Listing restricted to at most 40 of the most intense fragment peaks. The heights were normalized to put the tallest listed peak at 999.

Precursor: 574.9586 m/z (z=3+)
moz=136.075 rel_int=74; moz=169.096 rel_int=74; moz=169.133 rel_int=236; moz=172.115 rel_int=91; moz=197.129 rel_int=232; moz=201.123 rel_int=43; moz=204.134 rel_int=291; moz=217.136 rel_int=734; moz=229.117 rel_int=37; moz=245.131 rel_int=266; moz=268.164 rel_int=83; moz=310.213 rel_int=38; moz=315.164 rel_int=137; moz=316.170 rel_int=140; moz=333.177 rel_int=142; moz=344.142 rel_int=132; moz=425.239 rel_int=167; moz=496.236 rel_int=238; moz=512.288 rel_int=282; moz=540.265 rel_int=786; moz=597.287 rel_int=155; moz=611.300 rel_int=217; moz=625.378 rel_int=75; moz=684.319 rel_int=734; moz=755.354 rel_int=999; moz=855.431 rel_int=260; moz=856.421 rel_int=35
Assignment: MIAPVLDDIASTYEGK 99%
PTMs: none; Monoisotopic mass: 1721.8546 Da; Mass error: -0.4 ppm; Bond coverage: 11 of 15; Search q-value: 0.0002; Source protein: Thioredoxin (trxA, Q88CG6); Location: 39-54; Order not fixed by the main ion series: M1-I2, P4-V5, G15-K16
Fragment matches:
moz=136.075 rel_int=74 ion=imm Y; moz=169.096 rel_int=74 ion=int. AP; moz=169.133 rel_int=236 ion=int. PV-CO; moz=172.115 rel_int=91 ion=unknown; moz=197.129 rel_int=232 ion=int. PV; moz=201.123 rel_int=43 ion=int. LD-CO; moz=204.134 rel_int=291 ion=y2; moz=217.136 rel_int=734 ion=a2; moz=229.117 rel_int=37 ion=int. LD; moz=245.131 rel_int=266 ion=b2; moz=268.164 rel_int=83 ion=int. APV; moz=310.213 rel_int=38 ion=int. PVL; moz=315.164 rel_int=137 ion=y3-H2O; moz=316.170 rel_int=140 ion=b3; moz=333.177 rel_int=142 ion=y3; moz=344.142 rel_int=132 ion=int. LDD; moz=425.239 rel_int=167 ion=int. PVLD; moz=496.236 rel_int=238 ion=y4; moz=512.288 rel_int=282 ion=b5; moz=540.265 rel_int=786 ion=int. PVLDD; moz=597.287 rel_int=155 ion=y5; moz=611.300 rel_int=217 ion=unknown; moz=625.378 rel_int=75 ion=b6; moz=684.319 rel_int=734 ion=y6; moz=755.354 rel_int=999 ion=y7; moz=855.431 rel_int=260 ion=b8; moz=856.421 rel_int=35 ion=unknown

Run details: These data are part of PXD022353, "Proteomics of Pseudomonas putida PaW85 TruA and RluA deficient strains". The sample was obtained from Pseudomonas putida KT2440. Recorded for this sample: strain: PaW85 (KT2440 isogenic); material: whole cells; genotype: truA deletion; medium: M9 glucose + casamino acids; time: mid-log phase. Digestion: trypsin. Instrument = LTQ Orbitrap XL.